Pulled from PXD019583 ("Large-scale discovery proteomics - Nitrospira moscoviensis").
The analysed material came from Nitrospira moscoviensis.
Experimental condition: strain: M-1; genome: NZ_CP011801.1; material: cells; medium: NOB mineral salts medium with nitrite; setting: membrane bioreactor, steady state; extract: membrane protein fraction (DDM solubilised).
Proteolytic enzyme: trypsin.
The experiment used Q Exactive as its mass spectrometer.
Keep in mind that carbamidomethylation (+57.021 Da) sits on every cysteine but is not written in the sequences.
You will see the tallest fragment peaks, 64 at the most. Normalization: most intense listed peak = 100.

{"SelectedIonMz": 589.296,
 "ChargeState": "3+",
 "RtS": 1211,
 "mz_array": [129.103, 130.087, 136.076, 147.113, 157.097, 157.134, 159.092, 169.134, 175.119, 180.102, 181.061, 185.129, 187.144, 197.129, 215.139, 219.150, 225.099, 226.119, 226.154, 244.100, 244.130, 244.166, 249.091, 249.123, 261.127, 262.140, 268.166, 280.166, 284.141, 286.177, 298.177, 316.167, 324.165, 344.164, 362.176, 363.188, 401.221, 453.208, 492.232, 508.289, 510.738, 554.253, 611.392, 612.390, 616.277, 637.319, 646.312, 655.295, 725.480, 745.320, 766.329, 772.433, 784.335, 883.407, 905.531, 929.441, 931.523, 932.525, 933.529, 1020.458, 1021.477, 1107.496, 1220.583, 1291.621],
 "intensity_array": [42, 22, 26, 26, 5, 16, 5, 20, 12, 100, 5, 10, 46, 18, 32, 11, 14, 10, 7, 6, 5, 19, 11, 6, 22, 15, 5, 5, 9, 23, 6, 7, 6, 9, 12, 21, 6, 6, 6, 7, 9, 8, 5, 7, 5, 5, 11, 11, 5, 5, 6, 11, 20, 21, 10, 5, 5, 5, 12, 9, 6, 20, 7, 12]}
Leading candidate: IM[Oxidation]TIAISHVEYETDK (0.99)
Modifications: oxidation on M2 | Species: Nitrospira moscoviensis | Residues whose order the peaks leave open: I1-M2
Peak annotations: 129.103 [y1-H2O], 130.087 [y1-NH3], 136.076 [imm Y], 147.113 [y1], 197.129 [b2-CH4SO], 244.130 [y2-H2O], 261.127 [b2], 262.140 [y2], 268.166 [int(TIA-H2O)], 286.177 [int(TIA)], 298.177 [b3-CH4SO], 324.165 [int(SHV)], 344.164 [b3-H2O], 362.176 [b3], 363.188 [y3], 453.208 [int(SHVE)], 492.232 [y4], 510.738 [y8 2+], 554.253 [y9 2+], 646.312 [y11 2+], 655.295 [y5], 766.329 [y6-H2O], 784.335 [y6], 883.407 [y7], 1020.458 [y8], 1107.496 [y9], 1220.583 [y10], 1291.621 [y11]